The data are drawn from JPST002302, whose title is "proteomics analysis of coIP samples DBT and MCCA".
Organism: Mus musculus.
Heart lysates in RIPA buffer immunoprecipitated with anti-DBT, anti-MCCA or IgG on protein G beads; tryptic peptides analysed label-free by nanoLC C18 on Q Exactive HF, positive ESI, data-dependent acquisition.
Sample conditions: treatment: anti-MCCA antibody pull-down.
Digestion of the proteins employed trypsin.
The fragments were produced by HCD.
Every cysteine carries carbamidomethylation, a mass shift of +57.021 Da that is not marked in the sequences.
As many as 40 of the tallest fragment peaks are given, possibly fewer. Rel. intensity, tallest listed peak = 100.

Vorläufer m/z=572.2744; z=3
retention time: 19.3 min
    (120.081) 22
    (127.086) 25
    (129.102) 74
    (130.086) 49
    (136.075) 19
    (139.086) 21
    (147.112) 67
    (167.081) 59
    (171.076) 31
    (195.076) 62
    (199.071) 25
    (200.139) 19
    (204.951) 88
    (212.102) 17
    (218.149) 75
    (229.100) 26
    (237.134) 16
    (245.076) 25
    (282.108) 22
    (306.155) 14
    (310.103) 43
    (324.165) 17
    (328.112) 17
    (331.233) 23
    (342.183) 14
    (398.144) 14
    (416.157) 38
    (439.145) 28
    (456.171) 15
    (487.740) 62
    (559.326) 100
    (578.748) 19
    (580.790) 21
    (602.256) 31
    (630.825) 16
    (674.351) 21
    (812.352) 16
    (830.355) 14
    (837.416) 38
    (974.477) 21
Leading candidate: (+26)-QGDEVSVHYDPMIAK
Confidence: more likely than not
Other contenders: none in contention
Measured neutral mass: 1713.801 Da
Assigned peaks: 147.112 -> y1; 218.149 -> y2; 331.233 -> y3; 559.326 -> y5; 674.351 -> y6; 837.416 -> y7; 974.477 -> y8; 487.740 -> y8++; 580.790 -> y10++; 212.102 -> b2; 456.171 -> b4; 578.748 -> b10++; 129.102 -> y1-H2O; 130.086 -> y1-NH3; 200.139 -> y2-H2O; 195.076 -> b2-NH3; 310.103 -> b3-NH3; 439.145 -> b4-NH3; 127.086 -> a1; 229.100 -> int(PM); 237.134 -> int(VH); 245.076 -> int(DE); 306.155 -> int(SVH-H2O); 324.165 -> int(SVH); 342.183 -> int(PMI); 416.157 -> int(HYD); 136.075 -> immonium Y